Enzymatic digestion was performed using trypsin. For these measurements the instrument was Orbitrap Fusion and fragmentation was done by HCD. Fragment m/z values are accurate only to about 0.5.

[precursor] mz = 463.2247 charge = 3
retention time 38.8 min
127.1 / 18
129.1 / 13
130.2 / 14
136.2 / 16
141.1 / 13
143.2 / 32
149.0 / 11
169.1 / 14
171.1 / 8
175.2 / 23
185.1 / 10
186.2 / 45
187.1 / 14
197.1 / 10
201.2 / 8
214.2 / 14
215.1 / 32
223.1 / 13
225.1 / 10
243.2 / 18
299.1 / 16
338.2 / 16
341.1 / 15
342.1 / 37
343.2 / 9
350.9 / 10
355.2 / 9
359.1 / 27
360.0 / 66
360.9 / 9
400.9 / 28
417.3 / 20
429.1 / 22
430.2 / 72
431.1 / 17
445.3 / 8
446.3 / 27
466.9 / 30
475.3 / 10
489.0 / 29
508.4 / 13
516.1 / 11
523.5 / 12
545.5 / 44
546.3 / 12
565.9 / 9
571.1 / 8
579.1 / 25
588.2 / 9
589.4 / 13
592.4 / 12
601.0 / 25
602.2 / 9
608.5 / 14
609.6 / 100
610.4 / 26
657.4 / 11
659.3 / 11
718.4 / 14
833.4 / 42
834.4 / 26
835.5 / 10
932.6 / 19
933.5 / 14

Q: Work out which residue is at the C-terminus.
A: R, arginine.

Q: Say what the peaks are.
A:
y1 +R: 175.2
y2 +Y: 338.2
y3 +H: 475.3
y4 +N: 589.4
y5 +E: 718.4
y5²⁺: 360.0
y6 +D: 833.4
y6²⁺: 417.3
y7 +V: 932.6
y7²⁺: 466.9
y8²⁺ +L: 523.5
y9²⁺ +E: 588.2
b2 +NV: 214.2
a2: 186.2
immonium Y: 136.2
y6 13C: 834.4
y7 13C: 933.5

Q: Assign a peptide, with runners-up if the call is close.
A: NVELVDENHYR (99%)

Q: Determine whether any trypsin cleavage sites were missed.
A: None.

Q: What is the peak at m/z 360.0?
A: The signal at m/z 360.0 corresponds to y5²⁺, namely the last 5 residues (ENHYR), charge 2+.

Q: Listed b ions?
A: b2.

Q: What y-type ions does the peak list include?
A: y1, y2, y3, y4, y5, y6, y7, y8 and y9.